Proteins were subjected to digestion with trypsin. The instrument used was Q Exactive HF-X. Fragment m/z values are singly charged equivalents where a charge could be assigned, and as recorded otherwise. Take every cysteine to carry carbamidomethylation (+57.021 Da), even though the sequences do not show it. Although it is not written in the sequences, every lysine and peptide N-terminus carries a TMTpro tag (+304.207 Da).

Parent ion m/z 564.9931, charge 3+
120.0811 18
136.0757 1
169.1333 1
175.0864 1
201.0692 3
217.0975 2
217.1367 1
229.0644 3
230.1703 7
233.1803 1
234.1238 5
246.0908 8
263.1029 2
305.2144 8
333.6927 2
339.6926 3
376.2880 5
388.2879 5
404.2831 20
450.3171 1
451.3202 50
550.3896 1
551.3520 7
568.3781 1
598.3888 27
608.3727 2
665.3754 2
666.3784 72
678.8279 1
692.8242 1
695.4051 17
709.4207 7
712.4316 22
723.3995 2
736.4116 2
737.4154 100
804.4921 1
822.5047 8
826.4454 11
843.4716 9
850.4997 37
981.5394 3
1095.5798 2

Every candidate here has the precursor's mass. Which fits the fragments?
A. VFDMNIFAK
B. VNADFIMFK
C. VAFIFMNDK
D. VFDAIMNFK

It is D, VFDAIMNFK. b and y ions matched in the spectrum: 4 for A, 4 for B, 2 for C and 11 for D.

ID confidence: 0.99
Peak identities: 120.0811 imm F, 246.0908 int. MN, 263.1029 int. FD, 305.2144 intact tag, 376.2880 a1, 404.2831 b1, 451.3202 y1, 551.3520 b2, 598.3888 y2, 666.3784 b3, 695.4051 y3-NH3, 709.4207 a4, 712.4316 y3, 737.4154 b4, 822.5047 a5, 826.4454 y4-NH3, 843.4716 y4, 850.4997 b5, 981.5394 b6, 1095.5798 b7